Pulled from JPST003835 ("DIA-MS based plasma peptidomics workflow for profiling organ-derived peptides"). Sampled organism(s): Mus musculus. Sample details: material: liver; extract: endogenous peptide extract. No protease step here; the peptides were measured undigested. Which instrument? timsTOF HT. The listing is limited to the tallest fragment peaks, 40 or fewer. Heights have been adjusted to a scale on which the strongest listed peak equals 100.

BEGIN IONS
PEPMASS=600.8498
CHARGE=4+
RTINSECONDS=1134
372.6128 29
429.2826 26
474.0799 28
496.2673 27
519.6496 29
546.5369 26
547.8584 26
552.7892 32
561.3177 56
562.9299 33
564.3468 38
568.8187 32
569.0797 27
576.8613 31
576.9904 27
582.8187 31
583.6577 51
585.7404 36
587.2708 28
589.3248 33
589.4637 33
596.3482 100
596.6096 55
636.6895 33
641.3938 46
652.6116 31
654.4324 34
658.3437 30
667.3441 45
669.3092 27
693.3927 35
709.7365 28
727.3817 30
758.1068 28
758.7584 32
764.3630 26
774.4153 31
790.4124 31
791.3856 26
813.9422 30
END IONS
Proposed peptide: EYRLPGKYIQGLEKAPKPGKK - 90%
Modified residues: none; Calculated mass: 2399.3689 Da; Error: +0.5 ppm; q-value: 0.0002; Source protein: Eukaryotic translation initiation factor 2D (Eif2d, Q61211); Residues: 550-570; Taxon: Mus musculus; Precursor neutral mass: 2399.370 Da
Fragment annotation:
y4	429.2826
y14^3	519.6496
y11^2	576.8613
p-H2O^4	596.3482
y6	654.4324
b13^2	774.4153